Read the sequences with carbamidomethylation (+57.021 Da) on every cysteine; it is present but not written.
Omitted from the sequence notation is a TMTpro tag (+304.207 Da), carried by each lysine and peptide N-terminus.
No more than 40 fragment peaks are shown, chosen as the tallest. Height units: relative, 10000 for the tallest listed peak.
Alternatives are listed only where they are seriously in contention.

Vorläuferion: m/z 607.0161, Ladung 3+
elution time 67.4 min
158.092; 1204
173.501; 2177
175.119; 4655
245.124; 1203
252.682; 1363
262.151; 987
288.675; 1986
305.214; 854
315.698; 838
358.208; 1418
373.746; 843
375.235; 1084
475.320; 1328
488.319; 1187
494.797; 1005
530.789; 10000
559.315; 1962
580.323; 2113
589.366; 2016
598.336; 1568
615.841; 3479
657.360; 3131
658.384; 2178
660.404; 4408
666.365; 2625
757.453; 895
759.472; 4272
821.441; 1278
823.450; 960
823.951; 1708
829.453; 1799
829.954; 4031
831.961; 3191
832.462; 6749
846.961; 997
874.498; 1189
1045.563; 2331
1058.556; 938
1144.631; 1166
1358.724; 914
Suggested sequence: RDVVGNDVATILSR (99%)
Modifications: only the fixed ones | Molecular formula: C71[13C]7H136N22[15N]2O25 | Calculated monoisotopic mass: 1818.0284 Da | Bonds covered: 12 of 13 | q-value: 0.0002 | From protein: Wiskott-Aldrich syndrome protein family member (Wasf2, Q5FWU0) | Stretches of unproven order: G5-N6
Peak identities: 158.09 y1-NH3, 175.12 y1, 245.12 y2-NH3, 262.15 y2, 288.68 b2++, 305.21 cleaved tag, 358.21 y3-NH3, 375.24 y3, 488.32 y4, 530.79 b7++, 559.32 b2-NH3, 580.32 b8++, 589.37 y5, 615.84 b9++, 657.36 b10-H2O++, 658.38 b3-NH3, 660.40 y6, 666.37 b10++, 757.45 b4-NH3, 759.47 y7, 874.50 y8, 1045.56 y10, 1144.63 y11, 1358.72 y13

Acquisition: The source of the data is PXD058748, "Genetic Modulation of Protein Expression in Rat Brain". The sample under study is from Rattus norvegicus. Experimental condition: material: whole brain. The enzyme used for digestion was trypsin. Fragmentation was carried out by HCD, with Orbitrap Fusion as the instrument.